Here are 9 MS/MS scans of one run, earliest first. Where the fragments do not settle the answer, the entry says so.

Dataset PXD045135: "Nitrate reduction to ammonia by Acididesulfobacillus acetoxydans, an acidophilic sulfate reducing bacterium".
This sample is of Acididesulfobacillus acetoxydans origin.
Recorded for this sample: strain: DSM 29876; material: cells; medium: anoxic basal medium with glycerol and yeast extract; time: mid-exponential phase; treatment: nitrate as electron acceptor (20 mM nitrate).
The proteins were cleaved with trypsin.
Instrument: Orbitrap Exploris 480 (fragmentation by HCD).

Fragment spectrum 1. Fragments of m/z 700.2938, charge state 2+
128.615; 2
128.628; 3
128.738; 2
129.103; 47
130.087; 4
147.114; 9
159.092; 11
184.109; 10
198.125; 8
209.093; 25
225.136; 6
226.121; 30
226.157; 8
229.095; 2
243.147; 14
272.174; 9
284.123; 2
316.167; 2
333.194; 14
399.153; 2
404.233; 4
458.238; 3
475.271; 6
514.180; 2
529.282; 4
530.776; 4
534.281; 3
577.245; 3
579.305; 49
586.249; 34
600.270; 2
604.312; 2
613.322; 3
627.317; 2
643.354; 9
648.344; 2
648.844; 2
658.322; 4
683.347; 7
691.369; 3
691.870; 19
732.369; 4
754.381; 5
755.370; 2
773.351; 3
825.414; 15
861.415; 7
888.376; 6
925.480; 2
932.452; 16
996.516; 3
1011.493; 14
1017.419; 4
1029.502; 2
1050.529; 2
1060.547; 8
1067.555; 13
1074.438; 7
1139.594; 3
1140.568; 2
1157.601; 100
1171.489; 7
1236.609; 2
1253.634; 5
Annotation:
272.17: y2 +PR
458.24: y4 +GE
529.28: y5 +A
658.32: y6 +E
773.35: y7 +D
888.38: y8 +D
1017.42: y9 +E
1074.44: y10 +G
1171.49: y11 +P
586.25: y11++
229.10: b3 +GGN
577.25: y11-H2O++
Likeliest peptide: GGNPGEDDEAGEPR (very likely)
Monoisotopic mass: 1398.5648 Da | Protein match: Imidazoleglycerol-phosphate dehydratase (hisB, A0A8S0W4G6)
Probable second peptide in the scan: NKPKAEQEAAWK (2+), giving y1 147.11, b2 243.15, y2 333.19, y3 404.23, y4 475.27, y5 604.31, y6 732.37, y7 861.42, b8 925.48, y8 932.45, b9 996.52, y9 1060.55, b10 1067.56, y10 1157.60, b11 1253.63

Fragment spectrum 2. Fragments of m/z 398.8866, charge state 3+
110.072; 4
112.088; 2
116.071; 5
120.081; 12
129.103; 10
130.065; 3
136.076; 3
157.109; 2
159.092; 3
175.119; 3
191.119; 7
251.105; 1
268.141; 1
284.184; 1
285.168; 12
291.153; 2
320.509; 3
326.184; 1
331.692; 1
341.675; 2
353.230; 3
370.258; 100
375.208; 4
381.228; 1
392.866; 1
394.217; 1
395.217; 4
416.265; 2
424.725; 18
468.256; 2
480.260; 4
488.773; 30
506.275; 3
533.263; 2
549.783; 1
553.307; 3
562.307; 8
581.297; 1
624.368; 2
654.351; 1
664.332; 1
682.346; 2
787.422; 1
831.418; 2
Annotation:
175.12: y1 +R
506.28: y4 +PSF
331.69: y5++ +R
424.73: y7++ +GE
488.77: y8++ +K
326.18: y8+++
562.31: y9++ +F
375.21: y9+++
157.11: y1-H2O
831.42: y7-NH3
480.26: y8-NH3++
191.12: a2
112.09: immonium R-NH3
120.08: immonium F
Likeliest peptide: AFKGERPSFR (near certain)
Monoisotopic mass: 1193.6305 Da | Protein match: Uncharacterized protein (DEACI_1315, A0A8S0WF46)

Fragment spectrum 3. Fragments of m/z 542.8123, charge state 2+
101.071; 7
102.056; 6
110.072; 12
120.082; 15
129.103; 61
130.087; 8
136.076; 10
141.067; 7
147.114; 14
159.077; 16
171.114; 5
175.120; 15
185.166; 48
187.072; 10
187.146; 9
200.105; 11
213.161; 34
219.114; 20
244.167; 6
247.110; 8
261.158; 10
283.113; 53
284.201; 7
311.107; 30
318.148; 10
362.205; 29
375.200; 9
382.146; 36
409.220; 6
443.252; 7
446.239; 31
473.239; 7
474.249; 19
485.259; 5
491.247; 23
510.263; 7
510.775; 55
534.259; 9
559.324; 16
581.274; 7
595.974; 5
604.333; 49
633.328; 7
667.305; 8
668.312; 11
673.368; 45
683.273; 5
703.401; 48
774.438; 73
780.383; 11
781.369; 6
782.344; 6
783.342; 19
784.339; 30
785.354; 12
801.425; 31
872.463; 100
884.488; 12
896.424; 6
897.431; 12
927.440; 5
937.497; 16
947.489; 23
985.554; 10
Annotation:
175.12: y1 +R
375.20: y3 +AE
446.24: y4 +A
559.32: y5 +I
673.37: y6 +N
801.43: y7 +Q
872.46: y8 +A
985.55: y9 +L
213.16: b2 +VL
284.20: b3 +A
185.17: a2
101.07: immonium Q
102.06: immonium E
Likeliest peptide: VLAQNIAAER (near certain)
Monoisotopic mass: 1083.6037 Da | Protein match: CRISPR-associated protein, TM1812 family (DEACI_0123, A0A8S0VYA6)
Probable second peptide in the scan: M(ox)YAVIETGGK (2+), giving y1 147.11, y3 261.16, b2 311.11, y4 362.21, b3 382.15, y5 491.25, y6 604.33, y7 703.40, y8 774.44

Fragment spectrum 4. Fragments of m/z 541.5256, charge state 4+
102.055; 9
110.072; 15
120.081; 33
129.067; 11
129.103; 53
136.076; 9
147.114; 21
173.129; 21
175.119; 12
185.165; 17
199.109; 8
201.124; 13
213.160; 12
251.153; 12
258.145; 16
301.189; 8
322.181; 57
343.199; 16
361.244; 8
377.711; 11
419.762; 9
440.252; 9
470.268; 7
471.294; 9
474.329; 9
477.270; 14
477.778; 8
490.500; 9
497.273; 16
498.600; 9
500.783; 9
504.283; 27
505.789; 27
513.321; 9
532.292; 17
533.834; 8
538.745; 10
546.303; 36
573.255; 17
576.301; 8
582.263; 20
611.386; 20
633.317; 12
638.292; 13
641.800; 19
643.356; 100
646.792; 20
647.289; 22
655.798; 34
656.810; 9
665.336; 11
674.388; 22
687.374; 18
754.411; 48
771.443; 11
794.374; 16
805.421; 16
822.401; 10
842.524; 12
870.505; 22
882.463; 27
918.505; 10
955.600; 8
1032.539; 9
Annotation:
175.12: y1 +R
546.30: y5
643.36: y6 +P
322.18: y6++
500.78: y9++ +FPL
490.50: y17++++
633.32: b5
538.75: b9++
582.26: b10++ +S
655.80: b11++ +F
573.26: b10-H2O++
646.79: b11-H2O++
647.29: b11-NH3++
102.06: immonium E
110.07: immonium H
120.08: immonium F
136.08: immonium Y
Likeliest peptide: FGHYKEGQESFPLPGKEGR (very likely)
Monoisotopic mass: 2162.0545 Da | Protein match: Phosphoglucomutase (DEACI_2489, A0A8S0X5N7)

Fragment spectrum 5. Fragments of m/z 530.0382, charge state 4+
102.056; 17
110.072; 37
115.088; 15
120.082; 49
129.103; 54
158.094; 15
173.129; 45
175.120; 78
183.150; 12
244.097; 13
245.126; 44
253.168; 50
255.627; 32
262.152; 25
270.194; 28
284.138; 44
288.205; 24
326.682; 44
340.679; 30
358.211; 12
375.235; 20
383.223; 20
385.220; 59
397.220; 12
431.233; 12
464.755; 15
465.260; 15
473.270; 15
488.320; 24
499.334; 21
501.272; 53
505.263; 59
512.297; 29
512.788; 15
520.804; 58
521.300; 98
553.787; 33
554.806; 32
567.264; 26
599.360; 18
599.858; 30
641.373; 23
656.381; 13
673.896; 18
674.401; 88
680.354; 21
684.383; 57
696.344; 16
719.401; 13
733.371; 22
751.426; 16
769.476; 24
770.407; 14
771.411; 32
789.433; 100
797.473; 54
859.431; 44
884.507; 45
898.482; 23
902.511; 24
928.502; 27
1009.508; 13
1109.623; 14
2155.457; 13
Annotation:
501.27: y4
751.43: y6 +LH
898.48: y7 +F
554.81: y9++ +PI
719.40: y12++ +ITD
255.63: b4++
567.26: b5 +G
284.14: b5++
680.35: b6 +I
340.68: b6++
397.22: b7++ +I
1009.51: b9 +TD
505.26: b9++
553.79: b10++ +P
129.10: y1-H2O
928.50: y16-H2O++
102.06: immonium E
110.07: immonium H
120.08: immonium F
Likeliest peptide: RSEHGIITDPIFLHPEQK (very likely)
Monoisotopic mass: 2116.1065 Da | Protein match: Inosine-5'-monophosphate dehydrogenase (guaB, A0A8S0VY11)
Probable second peptide in the scan: LRDWLISR (2+), giving y1 175.12, y2 262.15, b2 270.19, y3 375.24, b3 385.22, y4 488.32, y5 674.40, y6 789.43, b6 797.47, b7 884.51

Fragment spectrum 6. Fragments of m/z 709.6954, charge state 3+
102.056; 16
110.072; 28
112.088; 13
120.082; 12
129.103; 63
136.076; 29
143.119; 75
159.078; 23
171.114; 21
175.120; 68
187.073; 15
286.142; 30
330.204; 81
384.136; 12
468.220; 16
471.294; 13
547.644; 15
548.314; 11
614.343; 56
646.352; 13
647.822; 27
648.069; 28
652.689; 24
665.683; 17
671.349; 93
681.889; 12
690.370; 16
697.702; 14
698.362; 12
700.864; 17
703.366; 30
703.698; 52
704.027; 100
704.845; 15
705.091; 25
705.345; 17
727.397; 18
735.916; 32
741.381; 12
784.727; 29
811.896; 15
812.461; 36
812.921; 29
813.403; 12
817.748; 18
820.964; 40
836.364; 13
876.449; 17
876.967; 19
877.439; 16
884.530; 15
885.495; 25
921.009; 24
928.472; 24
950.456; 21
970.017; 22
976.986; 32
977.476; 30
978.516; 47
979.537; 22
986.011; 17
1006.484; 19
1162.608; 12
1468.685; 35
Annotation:
175.12: y1 +R
330.20: y5++
681.89: y12++
928.47: y16++
836.36: b7
468.22: b8++ +V
1006.48: b9 +A
1468.69: b13
976.99: b17++
703.70: prec-H2O+++
704.03: prec-NH3+++
102.06: immonium E
112.09: immonium R-NH3
136.08: immonium Y
Likeliest peptide: DRNYSEAVAYAIDKEARR (very likely)
Monoisotopic mass: 2126.0505 Da | Protein match: ATP-dependent zinc metalloprotease FtsH (ftsH, A0A8S0W6J9)

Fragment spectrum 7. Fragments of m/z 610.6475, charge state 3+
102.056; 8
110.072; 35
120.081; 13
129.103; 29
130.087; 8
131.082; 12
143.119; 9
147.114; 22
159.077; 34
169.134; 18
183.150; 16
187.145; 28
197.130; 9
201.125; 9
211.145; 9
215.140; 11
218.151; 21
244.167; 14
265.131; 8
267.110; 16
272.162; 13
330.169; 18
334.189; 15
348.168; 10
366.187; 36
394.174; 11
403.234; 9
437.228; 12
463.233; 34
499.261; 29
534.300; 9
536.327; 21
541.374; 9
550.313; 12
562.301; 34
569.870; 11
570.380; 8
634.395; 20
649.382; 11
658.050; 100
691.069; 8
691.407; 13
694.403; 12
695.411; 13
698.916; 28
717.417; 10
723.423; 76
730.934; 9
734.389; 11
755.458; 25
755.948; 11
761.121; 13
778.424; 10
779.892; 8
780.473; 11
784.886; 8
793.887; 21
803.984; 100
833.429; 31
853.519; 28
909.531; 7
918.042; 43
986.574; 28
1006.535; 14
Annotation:
147.11: y1 +K
244.17: y2 +P
499.26: y8++
793.89: b13++
129.10: y1-H2O
130.09: y1-NH3
784.89: b13-H2O++
102.06: immonium E
120.08: immonium F
Likeliest peptide: SRDIVFDERSFFSPK (toss-up)

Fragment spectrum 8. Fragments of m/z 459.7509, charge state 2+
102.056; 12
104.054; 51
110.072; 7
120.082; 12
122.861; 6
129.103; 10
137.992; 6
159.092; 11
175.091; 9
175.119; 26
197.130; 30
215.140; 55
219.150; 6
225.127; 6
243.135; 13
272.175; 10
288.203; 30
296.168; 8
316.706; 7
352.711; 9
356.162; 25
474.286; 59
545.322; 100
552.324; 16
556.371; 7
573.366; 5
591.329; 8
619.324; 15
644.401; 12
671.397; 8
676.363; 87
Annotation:
175.12: y1 +R
288.20: y2 +L
474.29: y3 +W
545.32: y4 +A
676.36: y5 +M
243.14: b2 +EL
225.13: b2-H2O
356.16: b3-H2O
102.06: a1
215.14: a2
104.05: immonium M
159.09: immonium W
Likeliest peptide: ELMAWLR (near certain)
Monoisotopic mass: 917.4793 Da | Protein match: Precorrin-6A reductase (DEACI_1646, A0A8S0VWL2)

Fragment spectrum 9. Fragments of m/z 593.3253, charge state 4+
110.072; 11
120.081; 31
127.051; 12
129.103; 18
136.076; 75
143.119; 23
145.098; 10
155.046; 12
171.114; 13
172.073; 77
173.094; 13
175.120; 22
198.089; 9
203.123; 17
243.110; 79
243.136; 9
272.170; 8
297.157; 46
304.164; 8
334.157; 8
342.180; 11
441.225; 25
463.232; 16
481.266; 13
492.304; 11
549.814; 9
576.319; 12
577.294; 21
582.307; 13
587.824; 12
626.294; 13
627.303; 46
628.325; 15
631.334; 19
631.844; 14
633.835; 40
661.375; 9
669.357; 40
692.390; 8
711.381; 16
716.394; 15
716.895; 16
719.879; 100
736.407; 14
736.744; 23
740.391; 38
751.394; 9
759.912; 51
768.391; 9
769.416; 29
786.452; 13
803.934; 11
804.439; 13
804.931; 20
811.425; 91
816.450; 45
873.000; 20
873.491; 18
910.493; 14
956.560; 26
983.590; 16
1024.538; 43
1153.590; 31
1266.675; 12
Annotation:
175.12: y1 +R
481.27: y8++
587.82: y10++ +NV
631.33: y11++ +S
716.39: y13++ +GL
759.91: y14++ +S
816.45: y15++ +I
873.00: y16++ +I
736.41: y20+++
626.29: b5
751.39: y14-NH3++
740.39: b14-NH3++
463.23: internal PEVH
576.32: internal PEVHI
110.07: immonium H
120.08: immonium F
136.08: immonium Y
716.90: y13++ isotope
736.74: y20+++ isotope
Likeliest peptide: YPEVHIISGLSNVSFGLPERR (very likely)
Monoisotopic mass: 2369.2492 Da | Protein match: Pterin binding enzyme (DEACI_0769, A0A8S0Y358)
Probable second peptide in the scan: GNAVTALENVALWHER (3+), giving b2 172.07, b3 243.11, y2 304.16, b4 342.18, y3 441.23, y4 627.30, y6 811.43, y7 910.49, y8 1024.54